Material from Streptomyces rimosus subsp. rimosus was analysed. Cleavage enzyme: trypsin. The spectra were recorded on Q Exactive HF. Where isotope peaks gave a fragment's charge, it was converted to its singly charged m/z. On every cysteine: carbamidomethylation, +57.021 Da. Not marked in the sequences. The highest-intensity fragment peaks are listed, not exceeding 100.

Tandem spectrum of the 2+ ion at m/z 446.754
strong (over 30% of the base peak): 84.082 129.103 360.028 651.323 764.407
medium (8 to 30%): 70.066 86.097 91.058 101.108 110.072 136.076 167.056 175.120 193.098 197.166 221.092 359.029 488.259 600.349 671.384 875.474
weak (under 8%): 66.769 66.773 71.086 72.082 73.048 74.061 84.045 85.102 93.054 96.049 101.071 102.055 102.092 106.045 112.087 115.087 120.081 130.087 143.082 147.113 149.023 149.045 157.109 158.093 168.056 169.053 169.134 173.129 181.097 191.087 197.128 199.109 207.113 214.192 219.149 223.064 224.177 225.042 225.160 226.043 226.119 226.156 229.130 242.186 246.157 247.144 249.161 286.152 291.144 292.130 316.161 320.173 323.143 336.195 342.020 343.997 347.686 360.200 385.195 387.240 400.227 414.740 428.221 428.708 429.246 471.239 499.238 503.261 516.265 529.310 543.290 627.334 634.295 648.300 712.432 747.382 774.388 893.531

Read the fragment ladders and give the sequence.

The precursor appears at m/z 446.754 with charge 2+; its neutral mass is 891.493 Da.

y-ion ladder, read starting at the C-terminus, from H2O plus a proton (19.018):
y1 175.120: +156.102 = R
y3 360.200: +185.080 = a gap that could be A + N, or G + Q
y4 488.259: +128.059 = Q
y5 651.323: +163.064 = Y
y6 764.407: +113.084 = L/I
Going from the last y ion to the whole peptide (MH+): 128.09 = K

Result: KLYQ[185.080]R, incomplete where a mass is shown. I and L are not distinguished.

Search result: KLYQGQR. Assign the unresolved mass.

GQ accounts for the 185.080 gap (calc. 185.080).
Its calculated mass is 891.493 Da, and the precursor gives 891.493.

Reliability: near certain, 99%
Peaks accounted for:
84.045 → Imm-Q-17
84.082 → Imm-K-17
86.097 → Imm-L/I
101.071 → Imm-Q
101.108 → a1
112.087 → Imm-R-17
136.076 → Imm-Y
157.109 → y1-18
158.093 → y1-17
175.120 → y1
214.192 → a2
224.177 → b2-18
225.160 → b2-17
242.186 → b2
286.152 → y2-17
360.200 → y3
387.240 → b3-18
488.259 → y4
634.295 → y5-17
651.323 → y5
747.382 → y6-17
764.407 → y6